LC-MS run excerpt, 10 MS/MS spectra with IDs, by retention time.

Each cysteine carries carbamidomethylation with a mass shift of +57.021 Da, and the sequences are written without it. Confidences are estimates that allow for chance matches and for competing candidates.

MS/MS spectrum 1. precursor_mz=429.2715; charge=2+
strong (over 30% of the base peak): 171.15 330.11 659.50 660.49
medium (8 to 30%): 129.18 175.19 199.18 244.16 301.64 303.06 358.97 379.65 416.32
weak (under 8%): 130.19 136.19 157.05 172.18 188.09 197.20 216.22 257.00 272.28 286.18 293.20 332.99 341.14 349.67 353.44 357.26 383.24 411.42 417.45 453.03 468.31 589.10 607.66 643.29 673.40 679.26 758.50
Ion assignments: 175.19 [y1 +R]; 303.06 [y2 +K]; 416.32 [y3 +L]; 301.64 [y4²⁺ +W]; 659.50 [y5 +G]; 330.11 [y5²⁺]; 758.50 [y6 +V]; 379.65 [y6²⁺]; 199.18 [b2 +VV]; 157.05 [y1-H2O]; 286.18 [y2-NH3]; 171.15 [a2]; 660.49 [y5+i]
Best candidate: VVGWLKR - 99%
PTMs: none
Chemical formula: C41H68N12O8
Explained intensity: 69%

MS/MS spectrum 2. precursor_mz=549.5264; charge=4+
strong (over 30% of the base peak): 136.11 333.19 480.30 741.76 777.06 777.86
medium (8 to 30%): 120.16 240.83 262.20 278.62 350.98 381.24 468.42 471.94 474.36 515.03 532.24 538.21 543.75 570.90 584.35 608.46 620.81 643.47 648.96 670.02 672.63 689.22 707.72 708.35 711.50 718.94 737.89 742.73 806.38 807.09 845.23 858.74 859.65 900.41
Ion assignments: 262.20 [y2 +SR]; 333.19 [y3 +A]; 480.30 [y4 +F]; 240.83 [y4²⁺]; 643.47 [y5 +Y]; 900.41 [y8 +ADA]; 708.35 [y12²⁺]; 806.38 [y14²⁺ +PV]; 538.21 [y14³⁺]; 584.35 [b6]; 741.76 [b14²⁺]; 777.06 [b15²⁺ +A]; 858.74 [b16²⁺ +Y]; 570.90 [y10-H2O²⁺]; 381.24 [b4-NH3]; 120.16 [F immonium]; 136.11 [Y immonium]
Best candidate: SRGPVSPVTREEADAYFASR - 90%
PTMs: none
Chemical formula: C94H147N29O32
Explained intensity: 59%

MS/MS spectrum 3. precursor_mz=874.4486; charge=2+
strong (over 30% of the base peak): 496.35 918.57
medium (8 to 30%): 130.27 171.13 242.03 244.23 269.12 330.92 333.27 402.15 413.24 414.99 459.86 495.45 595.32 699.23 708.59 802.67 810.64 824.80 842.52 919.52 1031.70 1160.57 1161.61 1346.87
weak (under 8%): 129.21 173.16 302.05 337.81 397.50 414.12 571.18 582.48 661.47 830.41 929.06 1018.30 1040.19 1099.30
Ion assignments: 333.27 [y3 +TGR]; 496.35 [y4 +Y]; 595.32 [y5 +V]; 708.59 [y6 +I]; 918.57 [y8 +PI]; 459.86 [y8²⁺]; 1031.70 [y9 +L]; 1160.57 [y10 +E]; 1346.87 [y12 +GE]; 402.15 [b4]; 830.41 [b8]; 269.12 [b3-H2O]; 571.18 [b6-NH3]; 699.23 [b7-H2O]; 919.52 [y8+i]; 1161.61 [y10+i]
Best candidate: ASQDGEELPIIVYTGR - 99%
PTMs: none
Chemical formula: C76H122N20O27
Explained intensity: 61%

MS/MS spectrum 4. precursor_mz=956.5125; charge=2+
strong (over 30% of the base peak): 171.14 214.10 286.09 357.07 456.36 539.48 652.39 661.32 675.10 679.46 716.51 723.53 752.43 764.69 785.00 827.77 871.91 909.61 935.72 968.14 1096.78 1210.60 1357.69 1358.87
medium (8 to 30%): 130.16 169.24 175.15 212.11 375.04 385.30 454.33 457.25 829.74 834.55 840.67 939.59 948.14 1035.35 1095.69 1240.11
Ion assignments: 652.39 [y5]; 723.53 [y6 +A]; 909.61 [y8 +SV]; 1095.69 [y10 +SV]; 1210.60 [y11 +D]; 1357.69 [y12 +F]; 679.46 [y12²⁺]; 764.69 [y14²⁺ +AV]; 871.91 [y16²⁺ +VD]; 171.14 [b2 +VA]; 385.30 [b4 +VD]; 456.36 [b5 +A]; 130.16 [y1-NH3]
Best candidate: VAVDAVFDSVSVATTFRK - 99%
PTMs: none
Chemical formula: C86H138N22O27
Explained intensity: 36%

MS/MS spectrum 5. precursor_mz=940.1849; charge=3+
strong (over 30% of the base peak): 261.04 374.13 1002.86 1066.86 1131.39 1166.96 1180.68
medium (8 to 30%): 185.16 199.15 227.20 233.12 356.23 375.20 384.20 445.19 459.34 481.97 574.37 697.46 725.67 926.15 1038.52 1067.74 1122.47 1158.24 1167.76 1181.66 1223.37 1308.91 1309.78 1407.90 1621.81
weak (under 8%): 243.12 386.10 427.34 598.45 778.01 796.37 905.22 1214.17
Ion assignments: 386.10 [y3 +PNR]; 697.46 [y6 +TPL]; 1180.68 [y11]; 1308.91 [y12 +K]; 1407.90 [y13 +V]; 1621.81 [y15 +TL]; 574.37 [y16³⁺ +V]; 1002.86 [y19²⁺ +PVS]; 1038.52 [y20²⁺ +A]; 1066.86 [y21²⁺ +G]; 1131.39 [y22²⁺ +E]; 1166.96 [y23²⁺ +A]; 1223.37 [y24²⁺ +I]; 261.04 [b2 +ME]; 374.13 [b3 +L]; 1214.17 [y24-H2O²⁺]; 243.12 [b2-H2O]; 356.23 [b3-H2O]; 233.12 [a2]; 459.34 [a4]; 375.20 [b3+i]; 1181.66 [y11+i]; 1309.78 [y12+i]
Best candidate: MELIAEGAPVSVTLVKPASIDTPLPNR - 99%
PTMs: none
Chemical formula: C125H212N32O39S
Explained intensity: 82%

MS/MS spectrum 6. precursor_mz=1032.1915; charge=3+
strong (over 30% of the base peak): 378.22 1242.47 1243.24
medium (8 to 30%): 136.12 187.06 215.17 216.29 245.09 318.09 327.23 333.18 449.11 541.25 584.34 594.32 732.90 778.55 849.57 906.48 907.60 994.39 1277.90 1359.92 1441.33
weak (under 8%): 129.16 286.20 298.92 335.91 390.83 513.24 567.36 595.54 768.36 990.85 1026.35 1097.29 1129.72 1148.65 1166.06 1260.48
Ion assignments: 778.55 [y6]; 849.57 [y7 +A]; 906.48 [y8 +G]; 1148.65 [y10 +EI]; 1129.72 [y20²⁺]; 1242.47 [y23²⁺ +PGA]; 1277.90 [y24²⁺ +A]; 215.17 [b2 +TL]; 378.22 [b3 +Y]; 541.25 [b4 +Y]; 594.32 [b5-H2O]; 513.24 [a4]; 584.34 [a5]; 1026.35 [parent-H2O³⁺]; 136.12 [Y immonium]; 907.60 [y8+i]
Best candidate: TLYYAPGACSLASHIVLEEIGAPYETIR - 90%
PTMs: only the fixed ones
Chemical formula: C140H216N34O43S
Explained intensity: 56%

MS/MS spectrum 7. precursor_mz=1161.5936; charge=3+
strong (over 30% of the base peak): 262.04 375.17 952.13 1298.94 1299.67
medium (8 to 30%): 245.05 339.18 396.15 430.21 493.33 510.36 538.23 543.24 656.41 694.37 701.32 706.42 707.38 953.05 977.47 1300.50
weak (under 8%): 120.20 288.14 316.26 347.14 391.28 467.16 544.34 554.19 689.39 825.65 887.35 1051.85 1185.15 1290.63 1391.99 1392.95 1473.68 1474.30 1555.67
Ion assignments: 977.47 [y8]; 825.65 [y15²⁺]; 952.13 [y18²⁺ +PGV]; 1051.85 [y20²⁺ +AQ]; 1298.94 [y25²⁺]; 1391.99 [y27²⁺ +SV]; 1473.68 [y28²⁺ +Y]; 262.04 [b2 +FN]; 375.17 [b3 +L]; 538.23 [b4 +Y]; 701.32 [b5 +Y]; 887.35 [b7 +SV]; 245.05 [b2-NH3]; 347.14 [a3]
Best candidate: FNLYYSVPLQGVAQPGVSTGQALDTMEEIAKR - 90%
PTMs: none
Chemical formula: C155H244N40O49S
Explained intensity: 53%

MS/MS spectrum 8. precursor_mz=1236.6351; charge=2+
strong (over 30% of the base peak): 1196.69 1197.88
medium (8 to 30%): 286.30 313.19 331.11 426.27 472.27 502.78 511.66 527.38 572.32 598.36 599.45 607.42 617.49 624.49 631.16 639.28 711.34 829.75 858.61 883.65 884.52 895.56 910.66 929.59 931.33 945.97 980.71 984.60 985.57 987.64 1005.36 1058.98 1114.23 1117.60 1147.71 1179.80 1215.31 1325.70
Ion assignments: 472.27 [y4]; 883.65 [y8]; 984.60 [y9 +T]; 1196.69 [y11 +PD]; 1325.70 [y12 +E]; 331.11 [b4]; 1147.71 [b12]; 313.19 [b4-H2O]; 426.27 [b5-H2O]; 598.36 [b7-H2O]; 858.61 [b9-H2O]; 929.59 [b10-H2O]; 1197.88 [y11+i]
Best candidate: STAALATLFAEAEPDTPAQDLIAR - 90%
PTMs: none
Chemical formula: C108H174N28O38
Explained intensity: 46%

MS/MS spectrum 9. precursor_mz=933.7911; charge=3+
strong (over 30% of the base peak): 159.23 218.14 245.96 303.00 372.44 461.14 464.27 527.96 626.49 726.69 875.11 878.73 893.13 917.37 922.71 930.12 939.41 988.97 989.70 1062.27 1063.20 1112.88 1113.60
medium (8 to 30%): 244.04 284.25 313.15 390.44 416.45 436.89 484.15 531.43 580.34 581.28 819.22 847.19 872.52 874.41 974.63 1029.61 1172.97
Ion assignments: 461.14 [y4]; 974.63 [y10]; 874.41 [y16²⁺]; 939.41 [y17²⁺ +E]; 626.49 [y17³⁺]; 988.97 [y18²⁺ +V]; 1112.88 [y20²⁺ +TF]; 245.96 [b2 +NM]; 303.00 [b3 or y2]; 1062.27 [y19²⁺ or b18²⁺]
Best candidate: NMGSWTFVEPYLDWVLGQAGSASKR - 90%
PTMs: none
Chemical formula: C127H187N33O37S
Explained intensity: 30%

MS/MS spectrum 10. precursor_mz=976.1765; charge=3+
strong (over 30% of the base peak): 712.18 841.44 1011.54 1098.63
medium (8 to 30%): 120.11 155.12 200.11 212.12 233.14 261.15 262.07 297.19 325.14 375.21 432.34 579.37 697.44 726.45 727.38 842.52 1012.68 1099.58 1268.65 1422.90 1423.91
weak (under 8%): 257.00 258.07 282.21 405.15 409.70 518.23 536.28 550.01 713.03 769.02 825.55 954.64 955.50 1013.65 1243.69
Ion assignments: 375.21 [y3 +TVR]; 432.34 [y4 +G]; 579.37 [y5 +F]; 726.45 [y6 +F]; 841.44 [y7 +D]; 954.64 [y8 +L]; 1011.54 [y9 +G]; 1098.63 [y10 +S]; 550.01 [y10²⁺]; 1268.65 [y12 +GL]; 1422.90 [y14 +PG]; 712.18 [y14²⁺]; 769.02 [y15²⁺ +N]; 261.15 [b2 +FL]; 536.28 [b5 +STS]; 1243.69 [b12]; 518.23 [b5-H2O]; 233.14 [a2]; 120.11 [F immonium]; 1012.68 [y9+i]; 1099.58 [y10+i]; 1423.91 [y14+i]
Best candidate: FLSTSPLAAQQVFNPGGLSGLDFFGTVR - 99%
PTMs: none
Chemical formula: C135H204N34O39
Explained intensity: 71%

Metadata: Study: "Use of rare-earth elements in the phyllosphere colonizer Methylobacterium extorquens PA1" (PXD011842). Species: Methylorubrum extorquens PA1. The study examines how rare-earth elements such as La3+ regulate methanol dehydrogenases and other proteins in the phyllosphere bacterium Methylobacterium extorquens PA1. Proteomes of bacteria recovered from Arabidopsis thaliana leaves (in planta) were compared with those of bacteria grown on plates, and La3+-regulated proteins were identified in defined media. Experimental condition: strain: PA1; material: bacterial cells. The proteins were cleaved with trypsin. Acquisition details: instrument Orbitrap Fusion, fragmentation HCD. Fragments were measured at unit resolution, so match them within 0.5 m/z.